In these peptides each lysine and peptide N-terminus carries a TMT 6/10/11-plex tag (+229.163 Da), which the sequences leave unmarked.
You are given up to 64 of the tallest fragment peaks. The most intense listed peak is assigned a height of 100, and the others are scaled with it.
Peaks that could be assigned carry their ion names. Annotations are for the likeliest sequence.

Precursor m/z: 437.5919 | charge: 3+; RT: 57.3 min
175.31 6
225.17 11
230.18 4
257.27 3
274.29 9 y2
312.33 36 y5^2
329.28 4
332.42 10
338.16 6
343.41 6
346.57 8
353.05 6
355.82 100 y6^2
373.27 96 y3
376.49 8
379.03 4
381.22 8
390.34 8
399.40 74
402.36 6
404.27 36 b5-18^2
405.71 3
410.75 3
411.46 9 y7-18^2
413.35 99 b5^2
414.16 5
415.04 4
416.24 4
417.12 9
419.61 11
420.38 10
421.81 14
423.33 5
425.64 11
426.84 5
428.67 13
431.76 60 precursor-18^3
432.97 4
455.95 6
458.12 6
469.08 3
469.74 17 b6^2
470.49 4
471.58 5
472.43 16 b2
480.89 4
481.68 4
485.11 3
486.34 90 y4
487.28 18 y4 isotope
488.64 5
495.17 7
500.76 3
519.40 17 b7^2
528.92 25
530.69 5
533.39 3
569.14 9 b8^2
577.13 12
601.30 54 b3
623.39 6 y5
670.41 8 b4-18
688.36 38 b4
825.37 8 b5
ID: LEESHIVVR
Confidence: very strong, 99%
Next best: none
PTMs: only the fixed ones; Molecular formula: C55[13C]4H100N15[15N]O17; Error: -1.4 ppm; Bond coverage: 7 of 8; Measured neutral mass: 1309.754 Da; Order taken from the database: L1-E2

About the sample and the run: Protease for the digest: trypsin. Instrument = Orbitrap Fusion Lumos; fragmentation = CID. Low-resolution MS/MS; allow 0.5 m/z on fragment masses.